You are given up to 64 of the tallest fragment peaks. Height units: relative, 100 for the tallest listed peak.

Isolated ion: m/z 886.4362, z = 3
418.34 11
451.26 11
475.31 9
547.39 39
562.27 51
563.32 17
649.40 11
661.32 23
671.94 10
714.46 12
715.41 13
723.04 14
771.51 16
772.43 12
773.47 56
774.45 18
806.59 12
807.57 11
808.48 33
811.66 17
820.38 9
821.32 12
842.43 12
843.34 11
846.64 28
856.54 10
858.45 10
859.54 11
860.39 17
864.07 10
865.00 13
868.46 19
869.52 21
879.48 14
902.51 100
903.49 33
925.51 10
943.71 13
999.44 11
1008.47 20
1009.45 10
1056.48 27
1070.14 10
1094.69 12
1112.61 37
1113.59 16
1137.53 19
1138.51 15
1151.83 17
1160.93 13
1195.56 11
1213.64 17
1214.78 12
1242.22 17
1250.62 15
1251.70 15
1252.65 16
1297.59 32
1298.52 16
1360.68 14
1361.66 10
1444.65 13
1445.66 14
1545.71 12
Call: (tmtpro)-IEPEEPITFC(cam)EEAFVSHYR - very high
Modified residues: a TMTpro tag on the N-terminus and carbamidomethylation on C10
Molecular formula: C114[13C]7H178N26[15N]2O37S
Theoretical neutral mass: 2656.2804 Da
Precursor error: +2.4 ppm
Intensity explained: 67%
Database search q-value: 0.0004
Protein: DENN domain-containing protein 1A (DENND1A, Q8TEH3)
Protein's organism: Homo sapiens
Precursor neutral mass: 2656.287 Da
Residues whose order the peaks leave open: P3-E5, P6-I7, H17-Y18
Peak annotations:
418.34 11 b1+
451.26 11 ?
475.31 9 y3+
547.39 39 b2+
562.27 51 y4+
563.32 17 y4+ 13C
649.40 11 y10++
661.32 23 y5+
671.94 10 b9-H2O++ or y16+++
714.46 12 ?
715.41 13 ?
723.04 14 y11++
771.51 16 ?
772.43 12 ?
773.47 56 b4+ or y12++
774.45 18 ?
806.59 12 ?
807.57 11 ?
808.48 33 y6+
811.66 17 ?
820.38 9 ?
821.32 12 ?
842.43 12 ?
843.34 11 ?
846.64 28 ?
856.54 10 ?
858.45 10 ?
859.54 11 ?
860.39 17 ?
864.07 10 ?
865.00 13 ?
868.46 19 ?
869.52 21 y14-H2O++
879.48 14 y7+
902.51 100 b5+
903.49 33 b5+ 13C
925.51 10 b13++
943.71 13 ?
999.44 11 b6+ or b14++
1008.47 20 y8+
1009.45 10 y8+ 13C
1056.48 27 y17++
1070.14 10 ?
1094.69 12 b7-H2O+
1112.61 37 b7+
1113.59 16 b7+ 13C
1137.53 19 y9+
1138.51 15 y9+ 13C
1151.83 17 ?
1160.93 13 ?
1195.56 11 b8-H2O+
1213.64 17 b8+
1214.78 12 b8+ 13C
1242.22 17 b18++
1250.62 15 ?
1251.70 15 ?
1252.65 16 ?
1297.59 32 y10+
1298.52 16 y10+ 13C
1360.68 14 b9+
1361.66 10 b9+ 13C
1444.65 13 y11+
1445.66 14 y11+ 13C
1545.71 12 y12+

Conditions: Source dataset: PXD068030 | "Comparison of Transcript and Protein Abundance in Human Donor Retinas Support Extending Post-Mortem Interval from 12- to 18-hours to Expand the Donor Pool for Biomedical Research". The origin of the sample is Homo sapiens. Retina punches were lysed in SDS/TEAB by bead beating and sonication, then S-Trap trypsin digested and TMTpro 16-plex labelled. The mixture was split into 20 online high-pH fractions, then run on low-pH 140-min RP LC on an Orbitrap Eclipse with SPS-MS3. Conditions of this sample: material: retina (macular punch inferior to fovea); mixed in multiplex: post-mortem interval 12 h and 18 h, 7 donors; fraction: high pH fraction 20% acetonitrile. Cleavage enzyme: trypsin. These are CID spectra acquired on Orbitrap Eclipse. Fragment masses are of low resolution, good to about 0.5 m/z.